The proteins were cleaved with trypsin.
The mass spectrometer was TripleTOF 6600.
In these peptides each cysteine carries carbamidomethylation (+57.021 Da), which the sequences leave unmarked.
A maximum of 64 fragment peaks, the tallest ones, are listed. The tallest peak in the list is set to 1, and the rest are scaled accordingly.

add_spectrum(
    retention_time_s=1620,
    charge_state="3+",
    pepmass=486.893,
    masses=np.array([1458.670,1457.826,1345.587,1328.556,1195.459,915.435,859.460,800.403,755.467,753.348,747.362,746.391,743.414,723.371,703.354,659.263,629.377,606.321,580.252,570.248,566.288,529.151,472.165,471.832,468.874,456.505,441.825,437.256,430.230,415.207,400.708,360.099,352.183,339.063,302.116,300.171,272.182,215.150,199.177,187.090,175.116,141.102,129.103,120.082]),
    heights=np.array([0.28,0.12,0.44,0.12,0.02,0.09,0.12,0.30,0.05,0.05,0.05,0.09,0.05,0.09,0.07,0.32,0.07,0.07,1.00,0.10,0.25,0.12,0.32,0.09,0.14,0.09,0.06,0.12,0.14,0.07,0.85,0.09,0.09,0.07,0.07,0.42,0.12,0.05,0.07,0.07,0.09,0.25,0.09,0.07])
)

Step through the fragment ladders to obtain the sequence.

The neutral mass is 1457.657 Da for the 3+ precursor at m/z 486.893.

y series from the C-terminal end, starting value H2O + H+ (19.018):
y1 175.116: +156.098 = R
y3 437.256: +262.140 = a gap, perhaps V + Y
y4 566.288: +129.032 = E
y5 703.354: +137.066 = H
y6 800.403: +97.049 = P
y7 915.435: +115.032 = D
y? 1345.587: +430.152 = an unassigned stretch
From the end of the y ladder to the whole peptide (MH+): 113.08 = L/I

b ladder, starting at 1.007 for a proton, read from the N-terminus:
b2 300.171: +299.164 = a gap, perhaps L/I + W
b? 659.263: +359.092 = an unassigned stretch

From b 300.171, y 1345.587 and the neutral mass: 186.09 = W
From b 300.171, y 915.435 and the neutral mass: 244.07 = a gap, perhaps D + E

Reading, N- to C-terminus: LW[244.07 Da]DPHE[262.140 Da]R (unresolved stretches are given as masses). I and L are not distinguished.

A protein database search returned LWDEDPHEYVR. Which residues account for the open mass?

- DE: calculated 244.070, observed 244.07
- YV: calculated 262.132, observed 262.140
Total: 1457.658 Da calculated, 1457.657 Da from the precursor.

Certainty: 99%
Assignments:
| m/z | ion |
|---|---|
| 175.116 | y1+ +R |
| 437.256 | y3+ +YV |
| 566.288 | y4+ +E |
| 703.354 | y5+ +H |
| 352.183 | y5++ |
| 800.403 | y6+ +P |
| 400.708 | y6++ |
| 915.435 | y7+ +D |
| 580.252 | y9++ +DE |
| 1345.587 | y10+ +W |
| 300.171 | b2+ +LW |
| 659.263 | b5+ +DED |
| 1328.556 | y10-NH3+ |
| 1458.670 | prec+ |
| 302.116 | int(WD) |